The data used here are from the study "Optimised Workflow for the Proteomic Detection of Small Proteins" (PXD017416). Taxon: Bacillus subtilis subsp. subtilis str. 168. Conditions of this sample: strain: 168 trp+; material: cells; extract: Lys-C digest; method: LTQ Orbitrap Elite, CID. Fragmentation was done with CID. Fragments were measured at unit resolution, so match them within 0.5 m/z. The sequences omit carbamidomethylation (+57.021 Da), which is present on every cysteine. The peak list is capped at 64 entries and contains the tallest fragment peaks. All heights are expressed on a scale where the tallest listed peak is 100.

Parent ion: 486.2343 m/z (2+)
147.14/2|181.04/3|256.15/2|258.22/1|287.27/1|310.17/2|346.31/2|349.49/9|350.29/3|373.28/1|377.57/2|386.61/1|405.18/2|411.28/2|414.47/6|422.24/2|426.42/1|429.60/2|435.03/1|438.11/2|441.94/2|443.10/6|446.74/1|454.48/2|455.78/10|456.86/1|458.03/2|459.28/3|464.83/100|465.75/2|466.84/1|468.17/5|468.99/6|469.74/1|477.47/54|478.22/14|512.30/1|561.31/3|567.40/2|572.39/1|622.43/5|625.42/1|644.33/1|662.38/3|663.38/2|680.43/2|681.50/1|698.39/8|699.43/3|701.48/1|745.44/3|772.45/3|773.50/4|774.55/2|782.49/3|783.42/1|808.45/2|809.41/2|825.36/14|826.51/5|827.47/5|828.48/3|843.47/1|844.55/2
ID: [Carbamyl]-TEMRTYK
ID confidence: probable, 85%
PTMs: carbamylation on the N-terminus
Mass error: -0.2 ppm
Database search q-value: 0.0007
Precursor neutral mass: 970.454 Da
Peak assignments: {"y4+": 567.40, "y5+": 698.39, "y5++": 349.49, "b4+": 561.31, "b5+": 662.38, "b6+": 825.36, "y5-H2O+": 680.43, "b6-NH3+": 808.45, "prec-H2O++": 477.47, "y5-H2O+ isotope": 681.50, "y5+ isotope": 699.43, "b6+ isotope": 826.51}